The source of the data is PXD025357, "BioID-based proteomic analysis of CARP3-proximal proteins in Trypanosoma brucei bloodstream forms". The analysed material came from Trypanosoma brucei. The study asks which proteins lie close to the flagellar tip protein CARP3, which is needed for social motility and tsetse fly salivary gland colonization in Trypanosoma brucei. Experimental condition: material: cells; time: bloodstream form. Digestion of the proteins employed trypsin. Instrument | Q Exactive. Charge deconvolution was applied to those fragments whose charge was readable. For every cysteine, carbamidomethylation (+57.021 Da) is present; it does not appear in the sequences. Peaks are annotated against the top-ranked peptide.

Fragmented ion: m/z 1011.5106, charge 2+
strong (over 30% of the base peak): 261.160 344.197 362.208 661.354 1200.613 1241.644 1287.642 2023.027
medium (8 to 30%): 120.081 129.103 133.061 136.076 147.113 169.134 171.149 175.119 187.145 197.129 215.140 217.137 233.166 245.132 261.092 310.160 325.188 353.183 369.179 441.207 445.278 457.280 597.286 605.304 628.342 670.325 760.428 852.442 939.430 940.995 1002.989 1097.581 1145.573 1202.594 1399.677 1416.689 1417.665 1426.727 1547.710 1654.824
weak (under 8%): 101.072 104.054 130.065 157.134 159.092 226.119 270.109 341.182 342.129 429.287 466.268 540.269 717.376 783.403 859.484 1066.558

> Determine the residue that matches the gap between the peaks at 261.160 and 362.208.
Here the gap is 101.048, a match for threonine (T) with its residue mass of 101.048.

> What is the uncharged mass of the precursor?
(m/z − 1.00728) × 2 = 2021.007 Da.

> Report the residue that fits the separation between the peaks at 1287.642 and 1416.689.
Difference 129.047, in line with glutamate (E) (residue mass 129.043).

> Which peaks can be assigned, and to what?
147.113 -> y1 +K; 445.278 -> y4 +NAL; 661.354 -> y6 +SE; 760.428 -> y7 +V; 859.484 -> y8 +V; 1200.613 -> y11 +PED; 1287.642 -> y12 +S; 1416.689 -> y13 +E; 261.160 -> b2 +LF; 362.208 -> b3 +T; 129.103 -> y1-H2O; 344.197 -> b3-H2O; 457.280 -> b4-H2O; 233.166 -> a2; 1002.989 -> p-NH3²⁺; 187.145 -> internal TL-CO; 197.129 -> internal TL-H2O; 215.140 -> internal TL; 217.137 -> internal LM-CO; 245.132 -> internal LM; 261.092 -> internal ME; 342.129 -> internal PED; 540.269 -> internal PEDVV; 104.054 -> Imm-M; 120.081 -> Imm-F

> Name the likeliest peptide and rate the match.
LFTLMESPEDVVSENALK
Confidence: firm